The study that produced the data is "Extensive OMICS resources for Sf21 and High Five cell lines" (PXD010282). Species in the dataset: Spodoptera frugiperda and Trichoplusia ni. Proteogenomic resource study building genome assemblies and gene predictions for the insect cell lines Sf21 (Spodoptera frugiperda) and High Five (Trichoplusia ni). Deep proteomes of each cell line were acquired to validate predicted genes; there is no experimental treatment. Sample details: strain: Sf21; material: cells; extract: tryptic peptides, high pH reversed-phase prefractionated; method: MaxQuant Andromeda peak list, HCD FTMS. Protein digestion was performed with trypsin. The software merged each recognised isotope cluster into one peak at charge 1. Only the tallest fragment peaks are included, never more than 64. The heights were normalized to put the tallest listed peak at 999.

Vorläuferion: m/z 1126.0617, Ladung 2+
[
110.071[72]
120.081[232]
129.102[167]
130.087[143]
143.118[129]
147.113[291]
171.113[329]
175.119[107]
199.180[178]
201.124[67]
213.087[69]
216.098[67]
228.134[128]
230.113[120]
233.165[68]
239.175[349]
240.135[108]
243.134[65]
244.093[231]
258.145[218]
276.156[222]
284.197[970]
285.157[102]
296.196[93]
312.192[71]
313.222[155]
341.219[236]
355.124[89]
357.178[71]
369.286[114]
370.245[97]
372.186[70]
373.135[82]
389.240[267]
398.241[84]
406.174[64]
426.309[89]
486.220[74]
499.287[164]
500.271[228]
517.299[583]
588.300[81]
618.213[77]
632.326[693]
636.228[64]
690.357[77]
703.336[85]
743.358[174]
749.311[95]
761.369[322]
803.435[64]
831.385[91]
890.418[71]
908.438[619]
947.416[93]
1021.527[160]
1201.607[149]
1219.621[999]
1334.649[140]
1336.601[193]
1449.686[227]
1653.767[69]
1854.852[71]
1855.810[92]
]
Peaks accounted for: 120.081 immonium F; 129.102 y1-H2O; 130.087 y1-NH3; 143.118 a2; 147.113 y1; 171.113 b2; 213.087 internal DP; 216.098 internal N[Deamidated]Q-CO; 228.134 internal IGG; 243.134 internal IE; 244.093 internal N[Deamidated]Q; 258.145 y2-H2O; 276.156 y2; 284.197 b3; 312.192 internal PTL; 341.219 internal GIIG; 355.124 internal EN[Deamidated]Q-H2O; 357.178 internal N[Deamidated]QI; 373.135 internal EN[Deamidated]Q; 389.240 y3; 486.220 internal EN[Deamidated]QI; 499.287 y4-H2O; 500.271 y4-NH3; 517.299 y4; 588.300 internal PTLFE; 632.326 y5; 703.336 internal PTLFEN[Deamidated]; 743.358 y6-H2O; 761.369 y6; 908.438 y7; 1021.527 y8; 1201.607 y10-H2O; 1219.621 y10; 1334.649 y11; 1449.686 y12; 1653.767 y14; 1854.852 y17
Ranked matches:
- IGIIGGSGFDDPTLFEN[Deamidated]QIEK (very strong)
Precursor error: +1.4 ppm
Share of listed intensity explained: 76%
Bond coverage: 15 of 20
Order taken from the database: I1-G2, G5-S7, G8-F9, P12-T13